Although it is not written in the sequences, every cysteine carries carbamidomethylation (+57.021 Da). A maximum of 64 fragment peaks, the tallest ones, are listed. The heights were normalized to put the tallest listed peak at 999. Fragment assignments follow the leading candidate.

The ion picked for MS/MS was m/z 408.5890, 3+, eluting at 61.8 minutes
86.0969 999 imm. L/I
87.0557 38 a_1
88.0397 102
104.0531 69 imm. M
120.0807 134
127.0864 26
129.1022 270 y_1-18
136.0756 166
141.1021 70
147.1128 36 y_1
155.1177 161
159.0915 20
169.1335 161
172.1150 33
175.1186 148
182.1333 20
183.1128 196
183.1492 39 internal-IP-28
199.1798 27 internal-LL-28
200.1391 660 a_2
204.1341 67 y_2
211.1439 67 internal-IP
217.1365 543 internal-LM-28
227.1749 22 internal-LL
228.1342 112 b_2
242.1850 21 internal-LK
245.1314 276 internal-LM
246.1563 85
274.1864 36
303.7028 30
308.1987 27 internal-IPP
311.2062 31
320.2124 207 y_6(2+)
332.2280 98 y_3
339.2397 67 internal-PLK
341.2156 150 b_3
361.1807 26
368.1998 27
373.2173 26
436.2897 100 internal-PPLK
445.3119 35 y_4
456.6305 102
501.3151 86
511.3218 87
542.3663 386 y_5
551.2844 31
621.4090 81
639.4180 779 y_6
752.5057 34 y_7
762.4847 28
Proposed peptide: NLLMIPPLKGK
Probability correct: 99%
Modifications: none
Molecular formula: C57H102N14O13S
Precursor mass error: -1.6 ppm
Share of listed intensity explained: 73%
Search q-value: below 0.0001
Species: Streptococcus mutans
Residues the ladder does not order: N1-L2

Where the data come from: The sample analysed here came from Streptococcus mutans serotype C. Experimental condition: material: cytoplasmic membrane; medium: Terleckyj defined medium; genotype: srtA deletion. Cleavage enzyme: trypsin. Instrument: Q Exactive HF.